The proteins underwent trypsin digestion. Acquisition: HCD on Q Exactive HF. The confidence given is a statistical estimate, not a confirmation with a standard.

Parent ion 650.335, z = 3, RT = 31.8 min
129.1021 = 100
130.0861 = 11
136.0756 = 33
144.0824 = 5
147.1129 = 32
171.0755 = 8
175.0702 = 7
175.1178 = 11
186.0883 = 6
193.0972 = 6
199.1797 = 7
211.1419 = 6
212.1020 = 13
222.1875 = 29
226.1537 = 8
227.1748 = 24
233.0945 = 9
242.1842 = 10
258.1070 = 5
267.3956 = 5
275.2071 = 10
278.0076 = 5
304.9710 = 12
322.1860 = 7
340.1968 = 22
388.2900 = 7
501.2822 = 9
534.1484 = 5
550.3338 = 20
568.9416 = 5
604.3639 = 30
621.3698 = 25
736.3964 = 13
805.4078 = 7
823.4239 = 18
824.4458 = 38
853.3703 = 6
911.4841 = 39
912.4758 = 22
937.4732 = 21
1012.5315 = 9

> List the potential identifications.
KPNPLAN[Deamidated]SNTSGYSELKK (highly likely, 95%)

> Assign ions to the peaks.
129.1021  y1-18
130.0861  y1-17
136.0756  Imm-Y
147.1129  y1
211.1419  PL internal
212.1020  PN internal
226.1537  b2
242.1842  LK internal
275.2071  y2
322.1860  b3-18
340.1968  b3
388.2900  y3
550.3338  b5
604.3639  y5
621.3698  b6
736.3964  b7
805.4078  y15^2+
823.4239  b8
824.4458  y7
911.4841  y8
937.4732  b9
1012.5315  y9